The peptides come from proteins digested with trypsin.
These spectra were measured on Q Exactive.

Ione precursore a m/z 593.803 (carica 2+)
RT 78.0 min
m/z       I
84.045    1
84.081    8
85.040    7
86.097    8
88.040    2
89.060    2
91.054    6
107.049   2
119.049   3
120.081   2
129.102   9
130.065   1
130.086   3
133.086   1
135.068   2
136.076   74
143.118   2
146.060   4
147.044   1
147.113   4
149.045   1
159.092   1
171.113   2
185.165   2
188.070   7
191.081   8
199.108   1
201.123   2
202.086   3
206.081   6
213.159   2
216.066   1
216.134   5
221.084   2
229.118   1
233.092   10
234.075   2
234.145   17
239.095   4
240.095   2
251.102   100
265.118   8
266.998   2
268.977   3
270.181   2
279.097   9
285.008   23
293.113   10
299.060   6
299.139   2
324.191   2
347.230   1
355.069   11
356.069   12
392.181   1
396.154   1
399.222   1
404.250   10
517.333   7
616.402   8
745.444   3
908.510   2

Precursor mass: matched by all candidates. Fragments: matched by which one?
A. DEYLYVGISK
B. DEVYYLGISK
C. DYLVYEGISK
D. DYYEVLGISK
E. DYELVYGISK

Choose D, DYYEVLGISK. Tally of matched b and y ions: 4 for A, 5 for B, 7 for C, 9 for D and 6 for E.

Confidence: 99%
Peak labels: a2 at 251.102, immonium Y at 136.076, y2 at 234.145, int(YE) at 293.113, y4 at 404.250, b2 at 279.097, y1-H2O at 129.102, immonium L/I at 86.097, immonium K-NH3 at 84.081, int(YE-CO) at 265.118, y6 at 616.402, y5 at 517.333, y2-H2O at 216.134, y1 at 147.113, y1-NH3 at 130.086, y7 at 745.444, int(VLG) at 270.181, int(LG-CO) at 143.118, int(LG) at 171.113, int(VL-CO) at 185.165, int(VL) at 213.159, y8 at 908.510, a1 at 88.040, int(IS) at 201.123, int(EVLG) at 399.222, y3 at 347.230, int(YEV) at 392.181, int(EV) at 229.118, immonium E-H2O at 84.045